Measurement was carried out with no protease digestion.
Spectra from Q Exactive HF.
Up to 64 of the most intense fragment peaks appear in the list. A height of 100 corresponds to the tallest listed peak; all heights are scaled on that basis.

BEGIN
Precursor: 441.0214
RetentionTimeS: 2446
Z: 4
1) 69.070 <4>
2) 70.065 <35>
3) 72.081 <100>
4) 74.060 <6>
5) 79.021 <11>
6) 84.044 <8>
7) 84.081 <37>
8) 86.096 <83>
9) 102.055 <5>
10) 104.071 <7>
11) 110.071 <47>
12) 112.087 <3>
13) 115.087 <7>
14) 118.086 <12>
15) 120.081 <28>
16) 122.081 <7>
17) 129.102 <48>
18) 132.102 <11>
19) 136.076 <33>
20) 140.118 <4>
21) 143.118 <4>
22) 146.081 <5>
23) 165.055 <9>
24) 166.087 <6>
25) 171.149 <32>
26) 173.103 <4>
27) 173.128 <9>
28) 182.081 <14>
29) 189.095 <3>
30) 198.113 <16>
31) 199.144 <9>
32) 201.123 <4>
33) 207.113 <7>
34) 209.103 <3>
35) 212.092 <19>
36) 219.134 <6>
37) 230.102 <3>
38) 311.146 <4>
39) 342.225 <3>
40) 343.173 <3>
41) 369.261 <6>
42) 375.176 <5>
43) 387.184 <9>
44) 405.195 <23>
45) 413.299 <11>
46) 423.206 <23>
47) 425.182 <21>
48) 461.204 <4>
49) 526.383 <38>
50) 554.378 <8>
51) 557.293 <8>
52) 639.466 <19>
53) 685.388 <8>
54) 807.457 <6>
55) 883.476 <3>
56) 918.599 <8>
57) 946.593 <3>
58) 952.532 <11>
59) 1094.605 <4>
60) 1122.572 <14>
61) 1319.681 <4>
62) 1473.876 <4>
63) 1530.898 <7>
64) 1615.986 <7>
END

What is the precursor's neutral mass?
The calculation (m/z − 1.00728) × 4 returns 1760.056 Da.

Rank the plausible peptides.
1. GKRVLIAAHGNSLRGIV [high, 99%]

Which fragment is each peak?
| m/z | ion |
|---|---|
| 72.081 | immonium V |
| 84.081 | immonium K-17 |
| 86.096 | immonium L/I |
| 110.071 | immonium H |
| 112.087 | immonium R-17 |
| 118.086 | y1 |
| 342.225 | b3 |
| 369.261 | int. RVL |
| 526.383 | a5 |
| 554.378 | b5 |
| 918.599 | a9 |
| 946.593 | b9 |
| 952.532 | y9 |
| 1094.605 | y11 |
| 1473.876 | b14 |
| 1530.898 | b15 |

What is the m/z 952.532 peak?
The signal at m/z 952.532 corresponds to y9, namely the last 9 residues (HGNSLRGIV), charge 1+.

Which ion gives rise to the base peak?
m/z 72.081 is identified as immonium V, representing the immonium ion of valine.

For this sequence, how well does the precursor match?
The deviation from the calculated m/z of 441.0206 is +1.8 ppm.